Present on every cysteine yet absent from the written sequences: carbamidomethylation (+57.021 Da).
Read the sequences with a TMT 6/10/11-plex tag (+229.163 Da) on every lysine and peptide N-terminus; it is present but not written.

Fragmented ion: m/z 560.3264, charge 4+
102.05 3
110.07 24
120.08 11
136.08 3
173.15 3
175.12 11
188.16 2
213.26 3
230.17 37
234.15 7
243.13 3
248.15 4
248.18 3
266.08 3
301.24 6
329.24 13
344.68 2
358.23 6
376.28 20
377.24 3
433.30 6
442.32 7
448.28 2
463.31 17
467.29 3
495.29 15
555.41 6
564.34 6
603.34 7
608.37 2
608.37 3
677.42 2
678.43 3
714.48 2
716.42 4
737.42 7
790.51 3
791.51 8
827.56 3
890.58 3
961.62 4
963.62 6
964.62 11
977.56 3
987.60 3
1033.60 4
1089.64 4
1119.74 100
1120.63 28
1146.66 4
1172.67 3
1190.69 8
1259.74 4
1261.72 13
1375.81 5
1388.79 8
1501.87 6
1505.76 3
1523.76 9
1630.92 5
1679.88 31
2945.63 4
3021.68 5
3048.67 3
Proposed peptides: {"QHLEIELKQVMQQR": 0.99}
Theoretical neutral mass: 2237.2720 Da | Cleavages seen: 8 of 13 | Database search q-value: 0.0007 | Taxon: Homo sapiens | Measured neutral mass: 2237.276 Da
Peak identities:
- 102.05: imm. E
- 110.07: imm. H
- 175.12: y_1
- 230.17: cleaved tag
- 248.15: b_2++
- 358.23: b_1
- 467.29: a_2
- 495.29: b_2
- 608.37: b_3
- 737.42: b_4
- 1146.66: y_7
- 1259.74: y_8
- 1388.79: y_9
- 1501.87: y_10
- 1630.92: y_11

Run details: organism=Homo sapiens. Recorded for this sample: material: esophageal biopsy; multiplexed: Barrett's esophagus, paired adjacent normal and non-Barrett's control biopsies. For digestion, trypsin was used. Acquired on Q Exactive HF-X. These are deconvoluted peaks, so an ion of higher charge, the precursor included, can appear at its 1+ m/z.